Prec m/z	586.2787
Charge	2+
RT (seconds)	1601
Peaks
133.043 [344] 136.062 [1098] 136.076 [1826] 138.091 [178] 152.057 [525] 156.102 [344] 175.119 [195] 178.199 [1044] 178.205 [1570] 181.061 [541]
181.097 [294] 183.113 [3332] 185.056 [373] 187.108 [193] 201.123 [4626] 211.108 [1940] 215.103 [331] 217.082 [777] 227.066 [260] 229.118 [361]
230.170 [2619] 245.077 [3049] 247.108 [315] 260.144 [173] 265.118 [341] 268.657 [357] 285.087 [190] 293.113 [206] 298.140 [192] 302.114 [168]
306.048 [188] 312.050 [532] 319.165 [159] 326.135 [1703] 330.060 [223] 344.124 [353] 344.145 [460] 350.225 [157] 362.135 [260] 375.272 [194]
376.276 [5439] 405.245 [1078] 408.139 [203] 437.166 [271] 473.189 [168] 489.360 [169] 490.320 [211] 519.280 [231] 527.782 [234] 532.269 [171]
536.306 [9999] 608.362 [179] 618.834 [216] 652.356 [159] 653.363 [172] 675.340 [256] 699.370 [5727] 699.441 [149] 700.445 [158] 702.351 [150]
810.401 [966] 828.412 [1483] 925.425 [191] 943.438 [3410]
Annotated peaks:
immonium C(cam): 133.04
immonium Y: 136.08
internal VD-CO: 187.11
a2: 201.12
b2-H2O: 211.11
internal VD: 215.10
internal DE-CO: 217.08
internal DE-H2O: 227.07
b2: 229.12
whole tag: 230.17
internal DE: 245.08
internal EY-CO: 265.12
internal EY: 293.11
b3-H2O: 326.14
b3: 344.15
y1: 376.28
internal DEY: 408.14
b4: 473.19
y2-NH3: 519.28
y2: 536.31
y3: 699.37
y4-H2O: 810.40
y4: 828.41
y5-H2O: 925.43
y5: 943.44
Call: EVDEYC[Carbamidomethyl]K[TMT6plex] 98%
PTMs: carbamidomethylation on C6 and a TMT 6/10/11-plex tag on K7
Precursor mass error: -0.1 ppm
Explained intensity: 74%
Bond coverage: 5 of 6
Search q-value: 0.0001
Order taken from the database: E1-V2

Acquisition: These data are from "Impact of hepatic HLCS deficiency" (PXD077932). The biological source of the sample is Mus musculus. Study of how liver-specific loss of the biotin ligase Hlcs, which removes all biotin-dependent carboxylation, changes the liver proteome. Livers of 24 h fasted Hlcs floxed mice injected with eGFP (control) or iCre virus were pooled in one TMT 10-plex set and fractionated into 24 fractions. Sample details: run type: fraction series; material: liver; genotype: Hlcs floxed; time: 24 h fasted; tmt mix: eGFP-injected control and iCre-injected Hlcs liver knockout; fraction: 17. Protease: trypsin. Fragmentation by HCD; spectra measured on Orbitrap Fusion Lumos.